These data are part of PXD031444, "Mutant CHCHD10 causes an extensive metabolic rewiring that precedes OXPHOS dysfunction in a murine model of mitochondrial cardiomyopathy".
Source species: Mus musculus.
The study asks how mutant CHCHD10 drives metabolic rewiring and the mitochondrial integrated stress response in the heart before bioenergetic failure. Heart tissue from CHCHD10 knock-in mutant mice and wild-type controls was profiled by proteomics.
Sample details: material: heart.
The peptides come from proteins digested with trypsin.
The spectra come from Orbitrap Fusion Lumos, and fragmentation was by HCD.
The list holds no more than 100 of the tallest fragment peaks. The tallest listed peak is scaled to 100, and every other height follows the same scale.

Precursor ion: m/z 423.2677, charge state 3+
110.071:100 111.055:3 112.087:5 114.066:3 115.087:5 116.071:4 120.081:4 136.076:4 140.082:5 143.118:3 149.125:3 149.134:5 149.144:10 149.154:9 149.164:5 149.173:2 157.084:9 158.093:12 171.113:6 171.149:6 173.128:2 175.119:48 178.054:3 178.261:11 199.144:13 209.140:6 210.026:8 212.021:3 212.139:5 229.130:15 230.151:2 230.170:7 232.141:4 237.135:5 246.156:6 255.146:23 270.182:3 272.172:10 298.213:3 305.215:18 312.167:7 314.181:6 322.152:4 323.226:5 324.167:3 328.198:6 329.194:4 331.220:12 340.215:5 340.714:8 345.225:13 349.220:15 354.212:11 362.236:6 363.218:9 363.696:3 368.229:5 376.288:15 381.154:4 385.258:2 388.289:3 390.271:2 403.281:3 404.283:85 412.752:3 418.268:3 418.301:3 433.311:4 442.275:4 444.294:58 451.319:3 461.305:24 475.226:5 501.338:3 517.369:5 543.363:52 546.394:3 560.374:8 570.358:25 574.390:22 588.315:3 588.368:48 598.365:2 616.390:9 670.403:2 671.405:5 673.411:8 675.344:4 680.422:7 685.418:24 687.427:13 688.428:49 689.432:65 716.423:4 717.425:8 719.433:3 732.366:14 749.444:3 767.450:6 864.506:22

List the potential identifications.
{"[TMTpro]-VPSHVVVAR": "99%"}

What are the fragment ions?
110.071	H immonium
404.283	b1
444.294	y4
543.363	y5
588.368	b3
175.119	y1
570.358	b3-H2O
864.506	y8
305.215	cleaved tag
376.288	a1
229.130	y2-NH3
345.225	y3
199.144	int(VV)
158.093	y1-NH3
354.212	b4-H2O(2+)
363.218	b4(2+)
560.374	a3
340.714	y6(2+)
680.422	y6
246.156	y2
209.140	int(HV-CO)
171.149	int(VV-CO)
328.198	y3-NH3
171.113	int(VA)
767.450	y7
237.135	int(HV)
112.087	R-NH3 immonium
322.152	int(PSH)
412.752	b5(2+)
143.118	int(VA-CO)
298.213	int(VVV)
501.338	b2
749.444	y7-H2O
324.167	int(SHV)
270.182	int(VVA)

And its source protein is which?
Inhibitor of carbonic anhydrase (Inhca, Q9DBD0), residues 265 to 273.

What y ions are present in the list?
y1, y2, y3, y4, y5, y6, y7 and y8.

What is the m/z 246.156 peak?
mz=246.156; ion=y2; description=the last 2 residues (AR), charge 1+